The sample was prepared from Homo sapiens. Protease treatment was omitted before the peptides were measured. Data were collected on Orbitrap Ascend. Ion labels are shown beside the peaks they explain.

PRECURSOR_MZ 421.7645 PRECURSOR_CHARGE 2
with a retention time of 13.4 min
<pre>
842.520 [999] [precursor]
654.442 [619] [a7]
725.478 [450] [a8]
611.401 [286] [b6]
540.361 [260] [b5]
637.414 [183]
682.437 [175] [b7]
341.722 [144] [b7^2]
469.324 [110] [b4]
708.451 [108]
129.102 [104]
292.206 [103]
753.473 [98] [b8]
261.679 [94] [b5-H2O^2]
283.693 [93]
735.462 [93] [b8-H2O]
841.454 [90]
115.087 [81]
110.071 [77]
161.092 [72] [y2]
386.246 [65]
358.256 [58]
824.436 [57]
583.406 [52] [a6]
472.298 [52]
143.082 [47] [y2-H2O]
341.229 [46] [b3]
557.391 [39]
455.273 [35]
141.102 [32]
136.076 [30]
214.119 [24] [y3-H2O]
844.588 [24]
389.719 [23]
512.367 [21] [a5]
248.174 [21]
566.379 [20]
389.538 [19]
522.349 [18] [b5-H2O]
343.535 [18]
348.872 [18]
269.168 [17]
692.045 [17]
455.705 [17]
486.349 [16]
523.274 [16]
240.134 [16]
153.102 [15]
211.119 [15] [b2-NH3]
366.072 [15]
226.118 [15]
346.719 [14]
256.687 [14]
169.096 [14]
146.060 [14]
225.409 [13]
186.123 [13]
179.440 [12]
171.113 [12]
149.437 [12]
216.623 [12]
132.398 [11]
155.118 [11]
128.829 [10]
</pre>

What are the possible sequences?
#1 RALKAAAAA	high, 99%

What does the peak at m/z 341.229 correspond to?
mz=341.229; ion=b3; description=the first 3 residues (RAL), charge 1+

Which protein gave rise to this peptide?
Small ribosomal subunit protein uS15m (MRPS15, P82914), residues 225 to 233.

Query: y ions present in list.
y2.

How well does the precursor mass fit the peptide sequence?
Referenced to the computed m/z of 421.7640, the error is +1.3 ppm.